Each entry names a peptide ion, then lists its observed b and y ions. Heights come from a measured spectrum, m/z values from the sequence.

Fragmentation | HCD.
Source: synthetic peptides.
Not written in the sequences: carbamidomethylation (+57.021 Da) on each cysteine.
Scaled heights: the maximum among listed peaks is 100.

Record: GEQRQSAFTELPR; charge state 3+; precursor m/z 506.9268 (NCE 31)
175.119 ... 11 y1+
187.071 ... 15 b2+
272.172 ... 24 y2+
300.148 ... 1 b5++
308.177 ... 7 y5++
343.664 ... 5 b6++
379.183 ... 7 b7++
381.711 ... 4 y6++
385.256 ... 41 y3+
452.717 ... 3 b8++
471.231 ... 7 b4+
503.241 ... 3 b9++
514.298 ... 59 y4+
599.290 ... 8 b5+
602.825 ... 7 y10++
615.346 ... 100 y5+
666.855 ... 28 y11++
686.322 ... 14 b6+
757.359 ... 50 b7+
762.414 ... 61 y6+
833.452 ... 7 y7+
904.427 ... 14 b8+
920.484 ... 2 y8+
1134.517 ... 1 b10+

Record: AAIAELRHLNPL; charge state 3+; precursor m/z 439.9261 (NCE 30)
132.102 ... 3 y1+
143.081 ... 19 b2+
229.155 ... 100 y2+
256.166 ... 9 b3+
327.203 ... 6 b4+
343.198 ... 5 y3+
431.748 ... 5 b8++
531.806 ... 13 y9++
545.312 ... 16 b10++
588.348 ... 13 y10++
623.867 ... 6 y11++
725.430 ... 3 b7+
749.442 ... 4 y6+
991.568 ... 7 y8+
1062.605 ... 5 y9+

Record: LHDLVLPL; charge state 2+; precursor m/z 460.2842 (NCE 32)
229.155 ... 100 y2+
251.150 ... 12 b2+
342.239 ... 3 y3+
366.177 ... 22 b3+
479.261 ... 21 b4+
578.330 ... 40 b5+
691.414 ... 18 b6+

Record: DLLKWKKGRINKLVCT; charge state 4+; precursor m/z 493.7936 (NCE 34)
120.066 ... 67 y1+
229.118 ... 47 b2+
280.096 ... 51 y2+
342.202 ... 7 b3+
379.165 ... 2 y3+
439.599 ... 2 y11+++
456.787 ... 2 b7++
470.297 ... 2 b4+
485.298 ... 4 b8++
494.309 ... 41 b12+++
501.626 ... 7 y12+++
502.289 ... 5 y8++
530.800 ... 12 y9++
532.003 ... 17 b13+++
544.324 ... 33 y13+++
565.026 ... 25 b14+++
582.019 ... 100 y14+++
594.848 ... 22 y10++
618.370 ... 10 b15+++
619.713 ... 7 y15+++
656.377 ... 5 b5+
658.895 ... 15 y11++
740.959 ... 11 b12++
751.935 ... 29 y12++
797.501 ... 7 b13++
815.982 ... 3 y13++
847.035 ... 2 b14++
1125.689 ... 1 b9+

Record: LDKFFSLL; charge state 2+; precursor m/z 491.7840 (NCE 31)
132.102 ... 100 y1+
229.118 ... 13 b2+
245.186 ... 26 y2+
332.218 ... 3 y3+
357.213 ... 9 b3+
369.695 ... 4 b6++
426.237 ... 6 b7++
479.286 ... 2 y4+
504.282 ... 13 b4+
651.350 ... 13 b5+
738.382 ... 58 b6+
754.450 ... 20 y6+
851.466 ... 25 b7+
869.477 ... 24 y7+

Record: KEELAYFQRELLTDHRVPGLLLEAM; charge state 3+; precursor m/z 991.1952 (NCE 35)
150.058 ... 100 y1+
221.095 ... 67 y2+
258.145 ... 19 b2+
350.138 ... 9 y3+
387.187 ... 20 b3+
463.222 ... 5 y4+
500.271 ... 15 b4+
571.309 ... 13 b5+
583.304 ... 3 b9++
647.825 ... 9 b10++
704.367 ... 14 b11++
734.372 ... 7 b6+
760.909 ... 10 b12++
811.433 ... 5 b13++
843.464 ... 11 y8+
868.946 ... 30 b14++
937.476 ... 4 b15++
942.533 ... 4 y9+
1046.073 ... 3 y18++
1065.061 ... 14 b17++
1098.634 ... 4 y10+
1119.607 ... 11 y19++
1142.098 ... 6 b19++
1198.640 ... 31 b20++
1201.138 ... 12 y20++
1235.693 ... 35 y11+
1236.657 ... 36 y21++
1255.182 ... 48 b21++
1311.724 ... 27 b22++
1350.720 ... 6 y12+
1357.720 ... 13 y23++
1376.245 ... 19 b23++
1422.242 ... 10 y24++